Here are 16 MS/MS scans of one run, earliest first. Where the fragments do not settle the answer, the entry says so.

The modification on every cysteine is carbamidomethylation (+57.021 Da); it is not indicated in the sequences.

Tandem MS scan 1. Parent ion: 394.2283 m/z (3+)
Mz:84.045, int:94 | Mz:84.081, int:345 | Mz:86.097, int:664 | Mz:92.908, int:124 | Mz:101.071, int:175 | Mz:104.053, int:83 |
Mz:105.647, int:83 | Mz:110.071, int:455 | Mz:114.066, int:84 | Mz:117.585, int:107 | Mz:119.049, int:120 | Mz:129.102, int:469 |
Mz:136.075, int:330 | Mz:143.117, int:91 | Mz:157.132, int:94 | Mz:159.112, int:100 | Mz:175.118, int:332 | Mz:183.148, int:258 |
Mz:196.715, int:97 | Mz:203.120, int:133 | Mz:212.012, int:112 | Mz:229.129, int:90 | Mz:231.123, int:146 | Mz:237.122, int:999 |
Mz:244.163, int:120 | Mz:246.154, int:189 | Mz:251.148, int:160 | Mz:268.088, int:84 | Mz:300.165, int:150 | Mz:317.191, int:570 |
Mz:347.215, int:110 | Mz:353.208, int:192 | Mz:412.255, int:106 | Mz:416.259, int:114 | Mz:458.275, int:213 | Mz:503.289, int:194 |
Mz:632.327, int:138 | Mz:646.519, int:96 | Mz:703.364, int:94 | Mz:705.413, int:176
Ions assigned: immonium L/I 86.097 | y3 317.191 | immonium H 110.071 | immonium K-NH3 84.081 | y1 175.118 | y5 503.289 | y2 246.154 | y3-NH3 300.165 | y6 632.327 | y4 416.259 | b3-H2O 347.215 | immonium E-H2O 84.045 | y7 703.364 | y2-NH3 229.129
Best candidate: VKHLAESVAAR (confident)
Formula: C51H89N17O15
Theoretical neutral mass: 1179.6724 Da
Protein: DUF507 domain-containing protein (NITMOv2_1454, A0A0K2GA85)
Order not shown by the fragments: V1-L4

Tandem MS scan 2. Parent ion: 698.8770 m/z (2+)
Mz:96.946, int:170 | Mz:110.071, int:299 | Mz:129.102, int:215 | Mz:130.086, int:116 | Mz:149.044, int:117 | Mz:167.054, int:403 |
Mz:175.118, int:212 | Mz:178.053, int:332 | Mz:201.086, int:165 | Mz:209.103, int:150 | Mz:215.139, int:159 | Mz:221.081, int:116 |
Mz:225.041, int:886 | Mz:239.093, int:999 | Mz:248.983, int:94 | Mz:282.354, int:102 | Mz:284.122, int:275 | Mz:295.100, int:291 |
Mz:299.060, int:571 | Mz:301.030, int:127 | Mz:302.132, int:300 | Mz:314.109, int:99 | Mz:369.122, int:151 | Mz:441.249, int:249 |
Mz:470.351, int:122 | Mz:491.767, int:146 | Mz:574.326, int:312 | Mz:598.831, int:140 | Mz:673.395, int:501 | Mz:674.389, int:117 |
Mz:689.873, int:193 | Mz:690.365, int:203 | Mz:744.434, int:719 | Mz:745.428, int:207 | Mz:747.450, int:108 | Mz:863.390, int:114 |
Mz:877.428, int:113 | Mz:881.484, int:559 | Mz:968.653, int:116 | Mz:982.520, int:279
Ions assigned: y7 744.434 | y8 881.484 | y6 673.395 | y5 574.326 | b3 302.132 | immonium H 110.071 | y9 982.520 | b3-H2O 284.122 | y8++ 441.249 | y1 175.118 | precursor-NH3++ 690.365 | precursor-H2O++ 689.873 | b2 201.086 | internal TL 215.139 | internal HA 209.103 | y9++ 491.767 | y11++ 598.831
Best candidate: EATLTHAVALQSR (confident)
Formula: C59H101N19O20
Theoretical neutral mass: 1395.7470 Da
Protein: PIN domain-containing protein (NITMOv2_4423, A0A0K2GIK8)
Order not shown by the fragments: E1-A2, A9-S12

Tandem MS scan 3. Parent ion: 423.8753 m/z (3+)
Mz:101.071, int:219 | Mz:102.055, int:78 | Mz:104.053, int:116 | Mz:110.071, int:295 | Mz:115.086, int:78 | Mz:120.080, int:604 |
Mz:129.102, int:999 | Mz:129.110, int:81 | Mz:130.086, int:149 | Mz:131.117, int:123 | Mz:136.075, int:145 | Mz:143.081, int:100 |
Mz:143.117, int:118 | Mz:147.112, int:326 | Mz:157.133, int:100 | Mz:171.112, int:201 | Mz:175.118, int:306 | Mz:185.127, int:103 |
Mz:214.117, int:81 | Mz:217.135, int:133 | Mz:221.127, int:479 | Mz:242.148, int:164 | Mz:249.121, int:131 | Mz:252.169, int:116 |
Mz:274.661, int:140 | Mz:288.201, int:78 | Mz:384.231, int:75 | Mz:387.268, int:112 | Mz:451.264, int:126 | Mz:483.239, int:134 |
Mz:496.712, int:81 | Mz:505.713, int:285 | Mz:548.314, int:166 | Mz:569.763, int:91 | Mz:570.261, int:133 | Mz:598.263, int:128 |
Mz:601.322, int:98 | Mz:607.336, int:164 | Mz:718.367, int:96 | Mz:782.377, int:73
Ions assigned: y1-H2O 129.102 | immonium F 120.080 | y1 147.112 | b2 171.112 | y1-NH3 130.086 | immonium Y 136.075 | y4 570.261 | a2 143.117 | immonium M 104.053 | y10-H2O++ 569.763 | immonium E 102.055
Best candidate: LGFLPGDMYEK (probable)
Formula: C59H88N12O17S
Theoretical neutral mass: 1268.6111 Da
Protein: PhoH-like protein (ybeZ, A0A0K2GJL4)
Order not shown by the fragments: L1-G2, F3-D7, M8-E10

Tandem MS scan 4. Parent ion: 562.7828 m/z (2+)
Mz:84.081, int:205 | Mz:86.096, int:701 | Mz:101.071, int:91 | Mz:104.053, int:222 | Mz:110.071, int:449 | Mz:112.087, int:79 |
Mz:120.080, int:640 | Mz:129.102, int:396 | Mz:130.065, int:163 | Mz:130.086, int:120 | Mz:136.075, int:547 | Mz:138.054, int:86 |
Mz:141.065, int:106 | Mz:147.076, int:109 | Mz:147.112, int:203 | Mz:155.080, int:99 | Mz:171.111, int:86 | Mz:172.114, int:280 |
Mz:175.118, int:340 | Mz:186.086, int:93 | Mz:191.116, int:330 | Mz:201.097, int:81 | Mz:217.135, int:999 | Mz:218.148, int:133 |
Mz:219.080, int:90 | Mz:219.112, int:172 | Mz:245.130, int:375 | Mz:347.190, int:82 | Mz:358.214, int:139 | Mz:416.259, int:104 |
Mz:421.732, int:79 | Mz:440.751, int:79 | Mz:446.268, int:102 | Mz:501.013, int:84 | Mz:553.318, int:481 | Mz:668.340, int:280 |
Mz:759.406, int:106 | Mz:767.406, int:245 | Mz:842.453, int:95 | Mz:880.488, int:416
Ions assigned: immonium L/I 86.096 | immonium F 120.080 | y1-H2O 129.102 | a2 191.116 | immonium M 104.053 | immonium K-NH3 84.081 | y1 147.112 | b2 219.112 | y2 218.148 | y1-NH3 130.086 | y3 347.190
Best candidate: FAM[+15.9949]AVIEEAK (probable)
Formula: C50H81N11O16S
Theoretical neutral mass: 1123.5583 Da
Protein: Alpha,alpha-trehalose-phosphate synthase (UDP-forming) (NITMOv2_2494, A0A0K2GE99)
Order not shown by the fragments: F1-A2, M3-E7

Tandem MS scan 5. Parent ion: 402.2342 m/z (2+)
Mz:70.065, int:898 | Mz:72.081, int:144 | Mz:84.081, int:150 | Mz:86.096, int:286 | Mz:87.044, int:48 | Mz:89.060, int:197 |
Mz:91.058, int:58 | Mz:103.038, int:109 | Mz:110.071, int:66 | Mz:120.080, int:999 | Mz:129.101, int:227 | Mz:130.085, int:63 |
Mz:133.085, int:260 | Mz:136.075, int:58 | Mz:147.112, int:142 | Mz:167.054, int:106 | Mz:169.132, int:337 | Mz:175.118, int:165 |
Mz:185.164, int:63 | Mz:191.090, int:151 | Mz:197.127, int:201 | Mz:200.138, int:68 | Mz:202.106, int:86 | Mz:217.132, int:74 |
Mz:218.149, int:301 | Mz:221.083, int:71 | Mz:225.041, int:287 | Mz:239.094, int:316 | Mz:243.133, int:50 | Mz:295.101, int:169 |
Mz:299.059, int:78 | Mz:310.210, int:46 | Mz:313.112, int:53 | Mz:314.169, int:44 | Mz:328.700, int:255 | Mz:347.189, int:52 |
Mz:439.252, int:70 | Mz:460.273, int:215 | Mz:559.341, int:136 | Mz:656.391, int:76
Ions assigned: immonium F 120.080 | immonium P 70.065 | internal PV-CO 169.132 | y2 218.149 | immonium L/I 86.096 | y6++ 328.700 | y1-H2O 129.101 | y4 460.273 | internal PV 197.127 | immonium K-NH3 84.081 | immonium V 72.081 | y1 147.112 | y5 559.341 | y6 656.391 | a2 217.132 | internal PVLE 439.252 | y2-H2O 200.138 | y1-NH3 130.085 | y3 347.189 | internal LE 243.133 | internal PVL 310.210 | internal LEA 314.169
Best candidate: FPVLEAK (confident)
Formula: C39H62N8O10
Theoretical neutral mass: 802.4589 Da
Protein: MOSC domain-containing protein (NITMOv2_1080, A0A0K2G966)
Order not shown by the fragments: none

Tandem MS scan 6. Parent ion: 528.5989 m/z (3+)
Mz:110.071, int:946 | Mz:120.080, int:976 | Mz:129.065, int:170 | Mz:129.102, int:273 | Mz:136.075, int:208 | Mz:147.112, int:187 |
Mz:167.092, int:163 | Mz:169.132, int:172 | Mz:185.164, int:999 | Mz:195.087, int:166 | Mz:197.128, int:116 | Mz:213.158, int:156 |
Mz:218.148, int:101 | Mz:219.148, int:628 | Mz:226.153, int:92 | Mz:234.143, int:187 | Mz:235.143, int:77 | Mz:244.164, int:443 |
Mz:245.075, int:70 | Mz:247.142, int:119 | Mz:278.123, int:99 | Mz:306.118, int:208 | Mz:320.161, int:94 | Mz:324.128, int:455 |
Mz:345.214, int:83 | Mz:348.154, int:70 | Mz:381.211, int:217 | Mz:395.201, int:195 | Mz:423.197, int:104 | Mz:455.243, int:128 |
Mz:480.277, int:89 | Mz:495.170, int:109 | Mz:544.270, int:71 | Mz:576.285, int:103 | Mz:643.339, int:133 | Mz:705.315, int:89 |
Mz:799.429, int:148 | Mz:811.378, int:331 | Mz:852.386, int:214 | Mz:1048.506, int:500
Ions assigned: a2 185.164 | immonium F 120.080 | immonium H 110.071 | internal VF-CO 219.148 | y9 1048.506 | internal EGH 324.128 | y2 244.164 | y1-H2O 129.102 | b4-H2O 381.211 | y7 852.386 | internal EGH-H2O 306.118 | y1 147.112 | internal PV-CO 169.132 | internal GH 195.087 | internal GH-CO 167.092 | b2 213.158 | internal VF 247.142 | internal PV 197.128 | internal VEGH 423.197 | y2-H2O 226.153 | y6 705.315 | y3 345.214 | internal PVFEA 544.270 | internal FEA 348.154
Best candidate: LVEGHPVFEACTPK (confident)
Formula: C71H110N18O21S
Theoretical neutral mass: 1582.7814 Da
Protein: Bifunctional protein FolD (folD, A0A0K2G8C4)
Order not shown by the fragments: L1-V2, E3-H5, P6-V7, E9-C11

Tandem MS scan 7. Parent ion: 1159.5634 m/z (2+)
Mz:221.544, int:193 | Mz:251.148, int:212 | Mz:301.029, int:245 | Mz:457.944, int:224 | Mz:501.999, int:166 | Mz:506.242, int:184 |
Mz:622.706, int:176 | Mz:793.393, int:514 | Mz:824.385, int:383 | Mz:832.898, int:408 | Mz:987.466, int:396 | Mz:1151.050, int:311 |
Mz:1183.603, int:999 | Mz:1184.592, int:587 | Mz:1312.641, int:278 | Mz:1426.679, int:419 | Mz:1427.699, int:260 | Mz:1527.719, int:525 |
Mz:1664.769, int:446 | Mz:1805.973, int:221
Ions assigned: y11 1183.603 | y14 1527.719 | y7 793.393 | y15 1664.769 | y13 1426.679 | y15++ 832.898 | y9 987.466 | y15-NH3++ 824.385 | precursor-NH3++ 1151.050 | y12 1312.641 | internal IH 251.148 | y4-NH3 506.242
Best candidate: SGPIADIHTNEPVGHGVNNSFR (probable)
Formula: C99H152N32O33
Theoretical neutral mass: 2317.1200 Da
Protein: Plastocyanin-like domain-containing protein (NITMOv2_3660, A0A0K2GHG0)
Order not shown by the fragments: S1-I7, P12-V13, G14-H15, G16-R22

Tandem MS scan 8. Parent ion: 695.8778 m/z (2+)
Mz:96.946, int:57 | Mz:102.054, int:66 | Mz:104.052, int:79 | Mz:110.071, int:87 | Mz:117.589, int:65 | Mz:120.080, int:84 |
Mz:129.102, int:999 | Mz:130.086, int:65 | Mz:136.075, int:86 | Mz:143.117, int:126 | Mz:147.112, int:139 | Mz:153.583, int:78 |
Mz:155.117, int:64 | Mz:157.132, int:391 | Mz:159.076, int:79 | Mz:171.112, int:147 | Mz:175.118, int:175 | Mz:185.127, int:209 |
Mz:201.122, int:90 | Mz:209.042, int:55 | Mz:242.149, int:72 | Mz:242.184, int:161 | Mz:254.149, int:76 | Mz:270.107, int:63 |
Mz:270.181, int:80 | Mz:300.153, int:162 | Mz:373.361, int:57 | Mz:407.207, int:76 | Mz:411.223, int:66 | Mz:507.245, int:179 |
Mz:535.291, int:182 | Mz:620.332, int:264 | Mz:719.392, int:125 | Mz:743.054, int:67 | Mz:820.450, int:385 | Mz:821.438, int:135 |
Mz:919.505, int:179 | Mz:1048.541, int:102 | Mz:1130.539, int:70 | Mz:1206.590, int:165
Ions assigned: a2 157.132 | y8 820.450 | y6 620.332 | b2 185.127 | y5 507.245 | y9 919.505 | y1 175.118 | y7 719.392 | y10 1048.541 | b3 242.149 | immonium E 102.054
Best candidate: ALGTEVTVLSTSGR (confident)
Formula: C58H103N17O22
Theoretical neutral mass: 1389.7464 Da
Protein: Alcohol dehydrogenase, NADP-dependent (adhC, A0A0K2GIJ3)
Order not shown by the fragments: A1-L2, S10-G13

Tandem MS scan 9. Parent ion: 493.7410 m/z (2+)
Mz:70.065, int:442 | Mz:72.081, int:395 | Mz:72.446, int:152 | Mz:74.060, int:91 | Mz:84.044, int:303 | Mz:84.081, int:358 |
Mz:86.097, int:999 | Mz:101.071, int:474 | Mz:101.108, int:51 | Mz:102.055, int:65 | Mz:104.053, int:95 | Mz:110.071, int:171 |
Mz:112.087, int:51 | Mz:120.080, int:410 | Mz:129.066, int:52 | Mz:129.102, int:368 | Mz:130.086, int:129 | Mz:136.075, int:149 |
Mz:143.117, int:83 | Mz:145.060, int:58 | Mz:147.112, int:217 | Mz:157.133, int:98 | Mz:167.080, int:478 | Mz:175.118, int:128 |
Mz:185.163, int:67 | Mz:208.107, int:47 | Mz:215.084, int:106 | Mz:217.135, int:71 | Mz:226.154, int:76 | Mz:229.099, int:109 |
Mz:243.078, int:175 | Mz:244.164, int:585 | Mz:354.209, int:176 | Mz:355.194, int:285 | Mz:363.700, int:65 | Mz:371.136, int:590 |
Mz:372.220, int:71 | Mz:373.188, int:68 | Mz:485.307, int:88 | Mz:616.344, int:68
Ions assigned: immonium L/I 86.097 | b3 371.136 | y2 244.164 | immonium Q 101.071 | immonium P 70.065 | y1-H2O 129.102 | immonium K-NH3 84.081 | a1 84.044 | y3-NH3 355.194 | y1 147.112 | y3-H2O 354.209 | b2 243.078 | y1-NH3 130.086 | a2 215.084 | immonium M 104.053 | y4 485.307 | y2-H2O 226.154 | y3 372.220 | internal QMI 373.188 | y5 616.344 | immonium K 101.108
Best candidate: [-17.0265]-QMQMIQPK (confident)
Formula: C42H71N11O12S2
Theoretical neutral mass: 985.4725 Da
Protein: Membrane protein insertase YidC (oxaA, A0A0K2G780)
Order not shown by the fragments: Q1-M2

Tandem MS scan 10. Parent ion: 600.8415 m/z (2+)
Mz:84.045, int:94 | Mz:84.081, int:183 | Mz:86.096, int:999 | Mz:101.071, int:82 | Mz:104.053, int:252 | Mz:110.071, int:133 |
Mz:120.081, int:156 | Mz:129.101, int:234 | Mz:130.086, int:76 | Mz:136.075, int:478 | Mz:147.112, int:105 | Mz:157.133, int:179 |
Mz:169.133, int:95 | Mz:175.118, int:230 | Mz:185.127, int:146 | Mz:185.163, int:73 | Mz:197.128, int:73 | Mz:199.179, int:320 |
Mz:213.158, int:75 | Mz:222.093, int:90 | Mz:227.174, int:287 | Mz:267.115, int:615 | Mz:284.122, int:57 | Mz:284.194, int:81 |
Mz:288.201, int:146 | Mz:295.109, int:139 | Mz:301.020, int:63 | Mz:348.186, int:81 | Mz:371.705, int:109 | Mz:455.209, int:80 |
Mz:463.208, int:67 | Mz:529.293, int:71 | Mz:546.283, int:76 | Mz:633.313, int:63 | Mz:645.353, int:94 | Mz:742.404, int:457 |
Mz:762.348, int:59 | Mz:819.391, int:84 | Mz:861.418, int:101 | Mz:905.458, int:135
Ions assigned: immonium L/I 86.096 | a2 199.179 | b2 227.174 | y1-H2O 129.101 | immonium K-NH3 84.081 | y1 147.112 | y9 861.418 | immonium E-H2O 84.045 | y4 348.186 | y1-NH3 130.086 | y5 463.208 | y7 633.313 | y8 762.348
Best candidate: LIIVEGIDGSGK (confident)
Formula: C53H93N13O18
Theoretical neutral mass: 1199.6762 Da
Protein: Thymidylate kinase (tmk, A0A0K2GJB0)
Order not shown by the fragments: G6-I7, G9-G11
Further peaks fit a co-eluting peptide: MYYPVEEIR (2+, m/z 600.29): y1 175.118 | y2 288.201 | b2 295.109 | y4 546.283 | y5 645.353 | y6 742.404 | y7 905.458

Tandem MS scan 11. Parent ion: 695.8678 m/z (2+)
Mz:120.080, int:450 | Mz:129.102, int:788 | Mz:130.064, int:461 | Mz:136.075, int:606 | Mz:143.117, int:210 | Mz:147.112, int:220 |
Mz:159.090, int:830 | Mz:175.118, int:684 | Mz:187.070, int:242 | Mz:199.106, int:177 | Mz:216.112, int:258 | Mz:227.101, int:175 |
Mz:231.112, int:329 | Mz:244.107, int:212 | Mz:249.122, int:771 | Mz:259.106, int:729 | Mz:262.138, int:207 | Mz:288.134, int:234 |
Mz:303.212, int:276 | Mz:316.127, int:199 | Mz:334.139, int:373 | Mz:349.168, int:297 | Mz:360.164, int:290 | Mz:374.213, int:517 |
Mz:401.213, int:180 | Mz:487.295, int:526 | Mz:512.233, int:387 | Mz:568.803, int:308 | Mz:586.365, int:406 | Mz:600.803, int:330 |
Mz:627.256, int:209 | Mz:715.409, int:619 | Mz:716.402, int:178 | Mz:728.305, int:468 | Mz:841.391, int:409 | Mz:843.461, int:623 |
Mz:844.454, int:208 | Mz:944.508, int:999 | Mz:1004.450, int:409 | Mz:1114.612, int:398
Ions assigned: y8 944.508 | a2 249.122 | b2-H2O 259.106 | y1 175.118 | y7 843.461 | y6 715.409 | y4 487.295 | y3 374.213 | immonium F 120.080 | y5 586.365 | y10 1114.612 | b3 334.139 | b3-H2O 316.127
Best candidate: EFGLTQEVIAQR (confident)
Formula: C61H99N17O20
Theoretical neutral mass: 1389.7252 Da
Protein: Chromosomal partitioning protein ParB (parB, A0A0K2G720)
Order not shown by the fragments: E1-F2, A10-Q11

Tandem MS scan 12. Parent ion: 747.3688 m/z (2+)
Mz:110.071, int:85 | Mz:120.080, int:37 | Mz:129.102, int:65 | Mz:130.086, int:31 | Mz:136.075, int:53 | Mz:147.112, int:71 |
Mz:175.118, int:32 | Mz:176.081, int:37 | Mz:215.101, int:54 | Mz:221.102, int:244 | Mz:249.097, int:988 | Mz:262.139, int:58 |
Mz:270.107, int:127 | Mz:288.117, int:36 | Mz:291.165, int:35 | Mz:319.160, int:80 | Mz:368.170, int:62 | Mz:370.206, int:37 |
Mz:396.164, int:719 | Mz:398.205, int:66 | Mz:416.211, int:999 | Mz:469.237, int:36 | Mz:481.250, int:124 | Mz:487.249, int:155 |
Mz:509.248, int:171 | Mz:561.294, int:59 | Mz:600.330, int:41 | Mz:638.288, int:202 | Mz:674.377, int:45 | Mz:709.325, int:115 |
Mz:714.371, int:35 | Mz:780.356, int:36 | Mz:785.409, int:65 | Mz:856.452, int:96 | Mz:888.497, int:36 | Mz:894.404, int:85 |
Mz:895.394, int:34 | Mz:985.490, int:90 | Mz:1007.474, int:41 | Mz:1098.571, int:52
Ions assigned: y4 416.211 | b2 249.097 | b3 396.164 | a2 221.102 | b5 638.288 | b4 509.248 | y5 487.249 | internal PGD 270.107 | a4 481.250 | b6 709.325 | y9 856.452 | y10 985.490 | b8 894.404 | immonium H 110.071 | y3 319.160 | y1 147.112 | y4-H2O 398.205 | y1-H2O 129.102 | y8 785.409 | a3 368.170 | y2 262.139 | y11 1098.571 | y6 600.330 | b9 1007.474 | immonium F 120.080 | internal AANL 370.206 | b7 780.356 | y5-H2O 469.237 | y7 714.371 | y1-NH3 130.086
Best candidate: [-17.0265]-QHFLEAANLAPGDK (confident)
Formula: C67H100N18O21
Theoretical neutral mass: 1492.7310 Da
Protein: Uncharacterized protein (NITMOv2_1456, A0A0K2GAA6)
Order not shown by the fragments: Q1-H2

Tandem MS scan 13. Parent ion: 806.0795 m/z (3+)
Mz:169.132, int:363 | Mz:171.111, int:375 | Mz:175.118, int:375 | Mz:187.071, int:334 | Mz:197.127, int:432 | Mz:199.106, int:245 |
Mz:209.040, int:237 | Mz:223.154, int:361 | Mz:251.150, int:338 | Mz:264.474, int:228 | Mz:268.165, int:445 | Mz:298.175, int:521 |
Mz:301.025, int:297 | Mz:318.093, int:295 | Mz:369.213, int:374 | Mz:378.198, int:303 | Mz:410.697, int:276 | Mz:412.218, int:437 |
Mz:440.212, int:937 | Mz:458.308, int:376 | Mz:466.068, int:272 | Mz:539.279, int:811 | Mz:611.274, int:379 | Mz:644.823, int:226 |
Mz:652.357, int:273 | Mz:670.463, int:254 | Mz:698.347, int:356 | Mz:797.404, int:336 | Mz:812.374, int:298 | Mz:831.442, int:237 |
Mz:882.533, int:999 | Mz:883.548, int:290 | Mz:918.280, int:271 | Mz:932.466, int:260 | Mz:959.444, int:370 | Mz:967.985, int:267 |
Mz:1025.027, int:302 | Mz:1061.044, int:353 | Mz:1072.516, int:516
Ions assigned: y8 882.533 | b3 298.175 | internal PVA 268.165 | y4 458.308 | a2 171.111 | y1 175.118 | b4 369.213 | internal SDD 318.093 | y18++ 967.985 | y17++ 932.466 | y6 670.463 | b2 199.106 | y15++ 831.442
Best candidate: TPVALASDDLNGDQHPDLVVALR (probable)
Formula: C104H170N30O36
Theoretical neutral mass: 2415.2394 Da
Protein: VCBS repeat-containing protein (NITMOv2_0365, A0A0K2G745)
Order not shown by the fragments: T1-P2, S7-D8, D9-H15, P16-D17, L18-V19, V20-L22

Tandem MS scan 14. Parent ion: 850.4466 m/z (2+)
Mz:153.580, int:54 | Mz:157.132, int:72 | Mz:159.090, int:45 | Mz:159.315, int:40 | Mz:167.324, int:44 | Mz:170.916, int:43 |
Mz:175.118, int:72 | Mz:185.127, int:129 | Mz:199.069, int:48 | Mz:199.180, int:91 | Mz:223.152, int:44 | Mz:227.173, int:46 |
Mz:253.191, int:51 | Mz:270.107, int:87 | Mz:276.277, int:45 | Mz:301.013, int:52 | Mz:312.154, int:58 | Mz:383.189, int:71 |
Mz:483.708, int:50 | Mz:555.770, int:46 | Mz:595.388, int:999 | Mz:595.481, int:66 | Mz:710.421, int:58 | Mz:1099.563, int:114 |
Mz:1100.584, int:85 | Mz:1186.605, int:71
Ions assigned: y5 595.388 | b2 185.127 | y9 1099.563 | internal LL-CO 199.180 | y1 175.118 | a2 157.132 | b4-H2O 383.189 | y10 1186.605 | y6 710.421 | internal LL 227.173
Best candidate: LAESLSPYEDPPLLR (probable)
Formula: C77H122N18O25
Theoretical neutral mass: 1698.8829 Da
Protein: Putative Helicase (C-terminal) (NITMOv2_2415, A0A0K2GCZ6)
Order not shown by the fragments: L1-A2, E3-L5, P7-E9, P11-L14

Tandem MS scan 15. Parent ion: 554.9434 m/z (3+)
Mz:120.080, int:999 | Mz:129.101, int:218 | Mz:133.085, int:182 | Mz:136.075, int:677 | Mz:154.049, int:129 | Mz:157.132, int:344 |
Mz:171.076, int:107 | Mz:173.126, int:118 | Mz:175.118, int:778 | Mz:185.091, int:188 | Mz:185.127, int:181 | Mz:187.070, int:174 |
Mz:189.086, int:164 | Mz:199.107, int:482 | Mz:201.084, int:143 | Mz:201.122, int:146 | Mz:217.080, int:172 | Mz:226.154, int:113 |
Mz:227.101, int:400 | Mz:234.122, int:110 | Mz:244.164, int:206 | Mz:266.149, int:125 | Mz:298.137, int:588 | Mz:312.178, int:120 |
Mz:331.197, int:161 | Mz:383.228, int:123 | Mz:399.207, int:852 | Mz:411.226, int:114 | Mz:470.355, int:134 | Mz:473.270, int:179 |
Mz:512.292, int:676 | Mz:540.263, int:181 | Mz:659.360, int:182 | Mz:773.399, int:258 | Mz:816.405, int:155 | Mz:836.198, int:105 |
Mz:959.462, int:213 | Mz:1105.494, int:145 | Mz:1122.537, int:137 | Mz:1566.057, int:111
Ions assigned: immonium F 120.080 | y1-H2O 129.101 | y2 244.164 | y5 473.270 | b2 217.080 | a2 189.086 | y3 331.197 | y8 816.405 | y2-H2O 226.154
Best candidate: SEPSVFSIDDLAASPK (probable)
Formula: C73H115N17O27
Theoretical neutral mass: 1661.8148 Da
Protein: EVE domain-containing protein (NITMOv2_4415, A0A0K2GIL6)
Order not shown by the fragments: S1-E2, P3-I8, D9-L11, P15-K16

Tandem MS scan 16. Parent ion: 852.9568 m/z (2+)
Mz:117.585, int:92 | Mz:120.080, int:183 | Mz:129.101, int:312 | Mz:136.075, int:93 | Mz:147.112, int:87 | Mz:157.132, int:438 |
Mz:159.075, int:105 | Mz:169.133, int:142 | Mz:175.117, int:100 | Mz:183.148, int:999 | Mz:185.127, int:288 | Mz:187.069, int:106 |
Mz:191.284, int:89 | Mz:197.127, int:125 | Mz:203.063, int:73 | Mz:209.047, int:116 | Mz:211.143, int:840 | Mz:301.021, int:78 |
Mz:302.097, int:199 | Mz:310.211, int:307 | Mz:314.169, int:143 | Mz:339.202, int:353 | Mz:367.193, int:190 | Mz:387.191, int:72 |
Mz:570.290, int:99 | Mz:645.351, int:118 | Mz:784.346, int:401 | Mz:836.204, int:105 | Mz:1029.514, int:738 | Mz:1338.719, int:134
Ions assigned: y11 1029.514 | a4 339.202 | y1-H2O 129.101 | b4 367.193 | y14 1338.719 | y7 645.351 | y1 147.112
Best candidate: [-17.0265]-QVGVPIVPGTEGGVADVK (possible)

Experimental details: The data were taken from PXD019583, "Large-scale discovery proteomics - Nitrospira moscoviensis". The specimen is from Nitrospira moscoviensis. Sample conditions: run type: fraction series; strain: M-1; genome: NZ_CP011801.1; material: cells; medium: NOB mineral salts medium with nitrite; setting: membrane bioreactor, steady state; extract: soluble protein fraction, high pH reversed-phase fractionated; fraction: high pH fraction 4. Peptides were generated by digestion with trypsin. MS used: Q Exactive.